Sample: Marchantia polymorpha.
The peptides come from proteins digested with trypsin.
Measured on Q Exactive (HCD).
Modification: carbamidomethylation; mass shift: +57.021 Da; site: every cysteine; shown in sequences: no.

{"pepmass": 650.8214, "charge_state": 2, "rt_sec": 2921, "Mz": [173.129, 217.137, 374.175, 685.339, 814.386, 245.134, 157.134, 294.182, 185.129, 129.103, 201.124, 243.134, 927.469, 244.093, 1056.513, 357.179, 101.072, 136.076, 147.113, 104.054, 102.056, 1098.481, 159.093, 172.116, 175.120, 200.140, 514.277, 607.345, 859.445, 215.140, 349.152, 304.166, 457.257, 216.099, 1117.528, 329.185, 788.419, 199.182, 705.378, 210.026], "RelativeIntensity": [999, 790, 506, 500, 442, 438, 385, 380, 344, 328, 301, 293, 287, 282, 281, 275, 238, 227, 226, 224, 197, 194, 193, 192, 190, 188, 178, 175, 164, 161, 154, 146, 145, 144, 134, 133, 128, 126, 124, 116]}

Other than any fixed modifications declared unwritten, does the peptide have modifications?
No, none to report.

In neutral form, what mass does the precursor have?
1299.628 Da [(m/z − 1.00728) × 2].

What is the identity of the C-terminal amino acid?
Arginine, symbol R.

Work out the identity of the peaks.
ion	m/z
y(1)	175.120
y(4)	457.257
y(5)	514.277
y(7)	685.339
y(8)	814.386
y(9)	927.469
y(10)	1056.513
b(2)	245.134
b(3)	374.175
a(2)	217.137
immonium E	102.056
immonium M	104.054

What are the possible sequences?
#1 MLELEGNGPANR (very high)

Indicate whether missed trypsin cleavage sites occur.
No, none.

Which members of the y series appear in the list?
y1, y4, y5, y7, y8, y9 and y10.

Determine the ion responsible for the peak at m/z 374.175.
m/z: 374.175 | Ion: b(3) | Description: the first 3 residues (MLE), charge 1+